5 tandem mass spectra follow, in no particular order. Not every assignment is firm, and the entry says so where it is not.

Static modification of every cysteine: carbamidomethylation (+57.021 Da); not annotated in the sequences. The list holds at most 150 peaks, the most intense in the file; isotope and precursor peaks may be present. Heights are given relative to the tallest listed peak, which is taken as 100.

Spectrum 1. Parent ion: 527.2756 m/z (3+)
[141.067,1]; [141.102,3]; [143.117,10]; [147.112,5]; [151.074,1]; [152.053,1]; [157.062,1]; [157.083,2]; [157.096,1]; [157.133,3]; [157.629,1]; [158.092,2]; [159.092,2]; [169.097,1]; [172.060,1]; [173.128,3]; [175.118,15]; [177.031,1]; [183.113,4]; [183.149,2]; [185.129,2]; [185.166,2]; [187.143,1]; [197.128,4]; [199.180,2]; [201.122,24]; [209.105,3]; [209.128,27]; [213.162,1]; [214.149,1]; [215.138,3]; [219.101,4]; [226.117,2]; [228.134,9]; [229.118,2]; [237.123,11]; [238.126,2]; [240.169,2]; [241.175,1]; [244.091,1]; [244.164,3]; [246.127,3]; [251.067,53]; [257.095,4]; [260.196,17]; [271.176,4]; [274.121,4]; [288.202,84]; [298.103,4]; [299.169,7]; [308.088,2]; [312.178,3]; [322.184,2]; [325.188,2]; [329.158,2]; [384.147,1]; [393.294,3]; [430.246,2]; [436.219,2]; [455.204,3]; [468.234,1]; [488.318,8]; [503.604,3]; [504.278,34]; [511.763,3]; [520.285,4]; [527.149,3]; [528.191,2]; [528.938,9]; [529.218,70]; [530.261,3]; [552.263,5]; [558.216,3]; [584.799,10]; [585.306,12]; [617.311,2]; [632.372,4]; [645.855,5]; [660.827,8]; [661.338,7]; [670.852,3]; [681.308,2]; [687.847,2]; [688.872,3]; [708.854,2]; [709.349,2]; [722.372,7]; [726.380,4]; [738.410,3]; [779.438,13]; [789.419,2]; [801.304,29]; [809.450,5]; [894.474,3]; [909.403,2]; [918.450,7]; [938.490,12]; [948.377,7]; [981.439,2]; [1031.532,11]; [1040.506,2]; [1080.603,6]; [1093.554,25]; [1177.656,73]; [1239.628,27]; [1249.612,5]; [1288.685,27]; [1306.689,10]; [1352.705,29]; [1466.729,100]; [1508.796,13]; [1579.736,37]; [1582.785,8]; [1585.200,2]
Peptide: LCEPK(+14.02)EASYSLIR
Confidence: 90%
Formula: C69H114N18O22S; Precursor error: -1.6 ppm; Matched intensity: 34%; Cleavages seen: 10 of 12
Explained peaks: {"158.09": "y1-NH3", "175.12": "y1", "246.13": "a2", "271.18": "y2-NH3", "274.12": "b2", "288.20": "y2", "488.32": "y4", "738.41": "y6", "809.45": "y7", "938.49": "y8", "1080.60": "y9", "1177.66": "y10", "1288.69": "y11-H2O", "1306.69": "y11", "1466.73": "y12"}

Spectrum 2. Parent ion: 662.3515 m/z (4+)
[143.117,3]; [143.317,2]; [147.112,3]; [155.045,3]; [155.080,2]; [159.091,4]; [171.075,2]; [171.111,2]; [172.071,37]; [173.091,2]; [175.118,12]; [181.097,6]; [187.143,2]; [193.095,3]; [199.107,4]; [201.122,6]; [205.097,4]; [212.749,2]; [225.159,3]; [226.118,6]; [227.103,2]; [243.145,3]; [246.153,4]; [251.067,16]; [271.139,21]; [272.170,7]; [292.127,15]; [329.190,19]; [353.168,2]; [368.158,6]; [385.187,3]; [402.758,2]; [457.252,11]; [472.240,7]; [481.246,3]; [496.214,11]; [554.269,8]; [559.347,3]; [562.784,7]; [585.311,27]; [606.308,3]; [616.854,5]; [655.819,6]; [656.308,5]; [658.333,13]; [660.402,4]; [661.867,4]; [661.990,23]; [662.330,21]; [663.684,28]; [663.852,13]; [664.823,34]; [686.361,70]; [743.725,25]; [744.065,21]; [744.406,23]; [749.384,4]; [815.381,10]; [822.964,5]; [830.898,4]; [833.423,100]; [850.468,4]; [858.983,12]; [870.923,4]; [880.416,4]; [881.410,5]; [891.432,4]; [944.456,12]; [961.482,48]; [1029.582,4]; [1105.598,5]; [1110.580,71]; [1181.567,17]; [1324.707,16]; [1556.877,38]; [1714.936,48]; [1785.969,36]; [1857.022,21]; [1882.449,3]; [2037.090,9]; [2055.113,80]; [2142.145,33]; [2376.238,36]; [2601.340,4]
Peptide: GNVFSSPTAAGTPNKETAGLK(+14.02)VGVSSR
Confidence: 15%
Competing matches: GNVFSSPTAAGTPNK(+14.02)ETAGLKVGVSSR, 15%
Explained peaks (best match): {"155.05": "b2-NH3", "172.07": "b2", "175.12": "y1", "243.15": "a3", "271.14": "b3", "743.73": "y23 3+", "744.07": "y23 3+ M+1", "1556.88": "y15", "1714.94": "y17", "1785.97": "y18", "1857.02": "y19", "2037.09": "y21-H2O", "2055.11": "y21", "2376.24": "y24"}

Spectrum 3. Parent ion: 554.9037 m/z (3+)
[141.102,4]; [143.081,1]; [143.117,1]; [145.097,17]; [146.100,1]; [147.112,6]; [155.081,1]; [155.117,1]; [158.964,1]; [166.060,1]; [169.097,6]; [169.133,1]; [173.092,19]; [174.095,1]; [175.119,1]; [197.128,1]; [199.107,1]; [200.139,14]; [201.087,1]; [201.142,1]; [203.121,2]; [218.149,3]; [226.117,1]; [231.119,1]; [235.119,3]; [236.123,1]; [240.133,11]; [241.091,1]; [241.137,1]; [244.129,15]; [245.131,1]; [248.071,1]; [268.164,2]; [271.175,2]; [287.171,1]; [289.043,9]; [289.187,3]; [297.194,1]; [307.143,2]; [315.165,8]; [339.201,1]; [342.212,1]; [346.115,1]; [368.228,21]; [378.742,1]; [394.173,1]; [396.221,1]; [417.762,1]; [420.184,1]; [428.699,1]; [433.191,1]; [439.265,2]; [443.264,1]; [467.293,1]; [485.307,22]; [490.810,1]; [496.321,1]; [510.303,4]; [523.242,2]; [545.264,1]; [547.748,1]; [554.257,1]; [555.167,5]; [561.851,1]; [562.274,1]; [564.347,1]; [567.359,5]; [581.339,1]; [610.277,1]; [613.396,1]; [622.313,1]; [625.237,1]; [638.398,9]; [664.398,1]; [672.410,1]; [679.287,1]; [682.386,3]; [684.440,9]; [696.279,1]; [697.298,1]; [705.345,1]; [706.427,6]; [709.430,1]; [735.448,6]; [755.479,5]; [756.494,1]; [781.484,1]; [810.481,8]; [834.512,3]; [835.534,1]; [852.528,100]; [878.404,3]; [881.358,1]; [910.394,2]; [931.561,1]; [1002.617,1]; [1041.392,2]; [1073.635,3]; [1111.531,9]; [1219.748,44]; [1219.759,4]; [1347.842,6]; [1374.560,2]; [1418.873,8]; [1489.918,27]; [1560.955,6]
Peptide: CKPHVCGQACASCK
Confidence: 90%
Formula: C64H107N23O21S4; Precursor error: -0.1 ppm; Matched intensity: 4%; Cleavages seen: 10 of 13
Explained peaks: {"147.11": "y1", "307.14": "y2", "394.17": "y3", "420.18": "b7 2+", "523.24": "b4", "622.31": "b5", "625.24": "y5", "696.28": "y6", "881.36": "y8", "1041.39": "y9", "1374.56": "y12"}

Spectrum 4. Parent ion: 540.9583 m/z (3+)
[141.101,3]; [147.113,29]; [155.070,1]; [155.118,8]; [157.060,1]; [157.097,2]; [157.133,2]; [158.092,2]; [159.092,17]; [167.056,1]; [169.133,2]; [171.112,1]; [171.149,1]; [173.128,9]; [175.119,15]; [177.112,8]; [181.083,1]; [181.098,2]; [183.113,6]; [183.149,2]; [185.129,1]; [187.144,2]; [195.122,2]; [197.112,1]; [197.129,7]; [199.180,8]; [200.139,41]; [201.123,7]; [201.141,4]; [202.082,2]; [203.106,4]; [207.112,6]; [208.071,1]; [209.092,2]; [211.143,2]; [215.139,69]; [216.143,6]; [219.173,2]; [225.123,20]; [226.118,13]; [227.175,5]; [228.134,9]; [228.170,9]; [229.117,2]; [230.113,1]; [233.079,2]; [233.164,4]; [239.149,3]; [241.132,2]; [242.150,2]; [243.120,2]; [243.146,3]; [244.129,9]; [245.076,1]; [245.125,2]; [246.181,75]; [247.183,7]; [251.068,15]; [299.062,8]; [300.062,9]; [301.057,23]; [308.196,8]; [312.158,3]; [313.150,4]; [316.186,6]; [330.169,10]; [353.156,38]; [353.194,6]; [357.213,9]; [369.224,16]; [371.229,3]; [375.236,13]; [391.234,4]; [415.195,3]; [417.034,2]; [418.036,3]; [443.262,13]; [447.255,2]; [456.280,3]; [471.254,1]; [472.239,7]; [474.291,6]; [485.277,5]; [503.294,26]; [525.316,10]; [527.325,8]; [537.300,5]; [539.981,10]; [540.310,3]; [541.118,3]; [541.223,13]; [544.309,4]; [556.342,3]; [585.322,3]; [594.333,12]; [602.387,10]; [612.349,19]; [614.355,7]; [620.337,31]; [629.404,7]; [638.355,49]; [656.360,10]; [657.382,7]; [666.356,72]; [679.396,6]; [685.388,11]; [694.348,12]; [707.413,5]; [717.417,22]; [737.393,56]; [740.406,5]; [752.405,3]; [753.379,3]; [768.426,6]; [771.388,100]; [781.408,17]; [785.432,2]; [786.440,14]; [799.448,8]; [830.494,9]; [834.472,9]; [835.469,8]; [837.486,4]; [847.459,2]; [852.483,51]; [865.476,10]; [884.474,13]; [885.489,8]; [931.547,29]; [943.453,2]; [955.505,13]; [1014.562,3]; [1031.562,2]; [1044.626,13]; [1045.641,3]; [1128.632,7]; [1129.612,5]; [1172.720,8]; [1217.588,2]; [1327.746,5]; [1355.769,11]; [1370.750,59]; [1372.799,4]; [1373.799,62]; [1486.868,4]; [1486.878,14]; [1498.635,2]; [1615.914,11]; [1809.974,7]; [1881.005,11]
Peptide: K(+14.02)LEAAEDIAYQLSR
Confidence: 60%
Competing matches: KLE(+14.02)AAEDIAYQLSR, 10%
Explained peaks (best match): {"158.09": "y1-NH3", "175.12": "y1", "243.15": "y4-H2O 2+", "245.13": "y2-NH3", "375.24": "y3", "456.28": "b4", "485.28": "y4-H2O", "503.29": "y4", "527.33": "b5", "638.36": "b6-H2O", "656.36": "b6", "666.36": "y5", "737.39": "y6", "753.38": "b7-H2O", "771.39": "b7", "884.47": "b8", "955.51": "b9"}

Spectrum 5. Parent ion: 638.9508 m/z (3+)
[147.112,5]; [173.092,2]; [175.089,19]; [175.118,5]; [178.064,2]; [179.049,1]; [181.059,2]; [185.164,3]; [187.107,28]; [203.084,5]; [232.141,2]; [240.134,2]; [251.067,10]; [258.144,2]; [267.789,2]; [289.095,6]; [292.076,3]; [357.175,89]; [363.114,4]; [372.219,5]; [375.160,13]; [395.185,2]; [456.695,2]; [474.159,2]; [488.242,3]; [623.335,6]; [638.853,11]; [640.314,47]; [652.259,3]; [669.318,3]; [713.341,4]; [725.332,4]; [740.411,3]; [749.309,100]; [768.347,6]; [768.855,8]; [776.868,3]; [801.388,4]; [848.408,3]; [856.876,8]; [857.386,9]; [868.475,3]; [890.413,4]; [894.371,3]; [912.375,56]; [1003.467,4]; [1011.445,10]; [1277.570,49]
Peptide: AMCQN(+0.98)GKLVYPSCEEK
Confidence: 85%
Formula: C79H127N21O28S3; Precursor error: -0.8 ppm; Matched intensity: 47%; Cleavages seen: 7 of 15
Explained peaks: {"147.11": "y1", "175.09": "a2", "203.08": "b2", "258.14": "y2-H2O", "289.10": "int CQ", "292.08": "int MC", "363.11": "b3", "375.16": "y6 2+", "456.70": "y7 2+", "652.26": "y5", "749.31": "y6", "768.35": "y13-NH3 2+", "768.86": "y13-NH3 2+ M+1", "776.87": "y13 2+", "856.88": "y14 2+", "857.39": "y14 2+ M+1", "894.37": "y7-H2O", "912.38": "y7", "1003.47": "b9", "1011.45": "y8"}

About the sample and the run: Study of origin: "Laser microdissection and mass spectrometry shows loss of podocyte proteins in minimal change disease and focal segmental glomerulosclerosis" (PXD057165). Sampled organism(s): Homo sapiens. Protease used: trypsin. Data were collected on Q Exactive.